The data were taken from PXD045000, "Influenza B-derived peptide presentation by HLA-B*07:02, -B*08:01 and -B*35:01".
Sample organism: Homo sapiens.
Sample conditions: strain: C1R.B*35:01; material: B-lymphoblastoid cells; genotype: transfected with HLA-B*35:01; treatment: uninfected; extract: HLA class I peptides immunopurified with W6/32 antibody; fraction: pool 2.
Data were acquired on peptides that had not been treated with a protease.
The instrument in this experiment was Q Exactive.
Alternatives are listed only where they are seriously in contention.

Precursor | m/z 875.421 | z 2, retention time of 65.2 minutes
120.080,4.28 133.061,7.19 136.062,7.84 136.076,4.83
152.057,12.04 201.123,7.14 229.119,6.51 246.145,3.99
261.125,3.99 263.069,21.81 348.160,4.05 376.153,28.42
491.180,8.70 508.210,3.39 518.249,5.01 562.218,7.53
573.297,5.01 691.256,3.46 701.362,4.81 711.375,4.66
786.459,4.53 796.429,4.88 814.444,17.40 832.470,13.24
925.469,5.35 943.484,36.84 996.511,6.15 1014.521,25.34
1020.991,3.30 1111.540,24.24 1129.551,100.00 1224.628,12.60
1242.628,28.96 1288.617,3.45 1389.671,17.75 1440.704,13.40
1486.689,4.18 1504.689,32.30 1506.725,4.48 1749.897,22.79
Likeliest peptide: ESSIRQLEADIM[+15.9949]DIN
How sure: 0.99
Monoisotopic mass: 1748.8251 Da; Share of listed intensity explained: 80%; Source protein: Syntaxin-7 (STX7, O15400); Measured neutral mass: 1748.827 Da
Peak identities: y1 = 133.061 | y2 = 246.145 | y4 = 508.210 | b5 = 573.297 | b6 = 701.362 | b7 = 814.444 | b8 = 943.484 | b9 = 1014.521 | b10 = 1129.551 | b11 = 1242.628 | b12 = 1389.671 | b13 = 1504.689 | y2-NH3 = 229.119 | y4-NH3 = 491.180 | b7-H2O = 796.429 | b8-H2O = 925.469 | b9-H2O = 996.511 | b10-H2O = 1111.540 | b11-H2O = 1224.628 | b13-CH4SO = 1440.704 | b13-H2O = 1486.689 | int SI = 201.123 | int IM[+15.9949] = 261.125 | int M[+15.9949]D = 263.069 | int DIM[+15.9949] = 376.153